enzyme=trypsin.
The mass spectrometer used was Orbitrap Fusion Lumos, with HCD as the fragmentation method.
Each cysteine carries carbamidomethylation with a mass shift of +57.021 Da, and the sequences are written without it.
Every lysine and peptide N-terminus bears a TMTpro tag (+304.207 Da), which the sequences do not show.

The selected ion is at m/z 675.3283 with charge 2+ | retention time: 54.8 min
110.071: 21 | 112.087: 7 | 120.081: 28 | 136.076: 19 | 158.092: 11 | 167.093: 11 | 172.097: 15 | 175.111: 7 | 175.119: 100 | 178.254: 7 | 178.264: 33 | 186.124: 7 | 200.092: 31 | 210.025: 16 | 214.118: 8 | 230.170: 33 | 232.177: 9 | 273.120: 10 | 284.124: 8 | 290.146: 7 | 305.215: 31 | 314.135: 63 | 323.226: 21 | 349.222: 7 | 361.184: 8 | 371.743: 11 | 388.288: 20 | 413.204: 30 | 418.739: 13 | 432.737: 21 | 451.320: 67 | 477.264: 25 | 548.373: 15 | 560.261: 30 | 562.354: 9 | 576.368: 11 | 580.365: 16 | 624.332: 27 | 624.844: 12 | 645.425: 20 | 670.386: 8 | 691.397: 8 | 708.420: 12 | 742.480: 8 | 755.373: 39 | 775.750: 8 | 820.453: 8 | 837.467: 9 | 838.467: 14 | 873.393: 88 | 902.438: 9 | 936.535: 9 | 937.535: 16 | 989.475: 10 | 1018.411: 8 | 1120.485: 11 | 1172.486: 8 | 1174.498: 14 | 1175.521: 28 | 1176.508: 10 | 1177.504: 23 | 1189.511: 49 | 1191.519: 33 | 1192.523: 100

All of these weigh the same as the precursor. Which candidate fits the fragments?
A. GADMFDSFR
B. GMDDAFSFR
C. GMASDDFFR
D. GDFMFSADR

GDFMFSADR, listed as D.

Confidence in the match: 0.99
Fragment annotation: 175.119 [y1 +R]; 290.146 [y2 +D]; 361.184 [y3 +A]; 873.393 [y7]; 477.264 [b2 +GD]; 624.332 [b3 +F]; 755.373 [b4 +M]; 902.438 [b5 +F]; 989.475 [b6 +S]; 158.092 [y1-NH3]; 273.120 [y2-NH3]; 112.087 [R-NH3 immonium]; 120.081 [F immonium]; 305.215 [tag ion]